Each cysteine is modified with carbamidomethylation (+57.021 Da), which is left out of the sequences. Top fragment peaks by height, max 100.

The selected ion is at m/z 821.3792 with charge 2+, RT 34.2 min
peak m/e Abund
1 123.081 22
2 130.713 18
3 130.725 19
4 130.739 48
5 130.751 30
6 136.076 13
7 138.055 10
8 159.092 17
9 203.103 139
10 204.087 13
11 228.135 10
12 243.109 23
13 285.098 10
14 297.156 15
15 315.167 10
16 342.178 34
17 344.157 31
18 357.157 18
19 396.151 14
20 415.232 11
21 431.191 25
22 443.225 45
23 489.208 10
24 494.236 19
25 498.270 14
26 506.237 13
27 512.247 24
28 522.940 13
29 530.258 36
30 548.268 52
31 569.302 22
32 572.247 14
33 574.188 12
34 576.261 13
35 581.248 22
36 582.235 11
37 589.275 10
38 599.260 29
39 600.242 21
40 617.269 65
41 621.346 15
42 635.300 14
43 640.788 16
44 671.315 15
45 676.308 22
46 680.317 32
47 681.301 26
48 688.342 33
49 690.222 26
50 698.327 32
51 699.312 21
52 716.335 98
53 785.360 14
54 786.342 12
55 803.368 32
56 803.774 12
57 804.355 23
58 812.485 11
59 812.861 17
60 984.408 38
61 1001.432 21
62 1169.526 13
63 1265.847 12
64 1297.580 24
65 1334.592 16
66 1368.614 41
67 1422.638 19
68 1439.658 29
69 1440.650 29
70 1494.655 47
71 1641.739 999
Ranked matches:
1. QYIQDHDTPAQAAPS 0.90
Chemical formula: C70H104N20O26 | Explained intensity: 16% | Backbone bonds with an ion: 6 of 14 | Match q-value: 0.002 | Protein: HCLS1-binding protein 3 (HS1BP3, Q53T59) | Position in protein: 376-390 | Order not shown by the fragments: Q1-H6, D7-T8, P9-A10, P14-S15
Fragment assignments:
* 203.103 = y2
* 1368.614 = b12
* 984.408 = b8-NH3
* 1440.650 = b13 isotope
* 1439.658 = b13
* 1297.580 = b11
* 676.308 = b12-NH3++
* 1001.432 = b8
* 1422.638 = b13-NH3
* 812.861 = parent-NH3++
* 640.788 = b11-NH3++
* 785.360 = b6
* 136.076 = immonium Y
* 576.261 = b10-H2O++
* 1169.526 = b10

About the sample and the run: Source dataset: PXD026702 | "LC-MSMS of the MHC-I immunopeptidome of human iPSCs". Source species: Homo sapiens. The sample: strain: Fibro-iPSC; material: cells; treatment: untreated; extract: MHC class I immunoprecipitation (W6/32). No protease was added before measurement. The mass spectrometer was Q Exactive HF.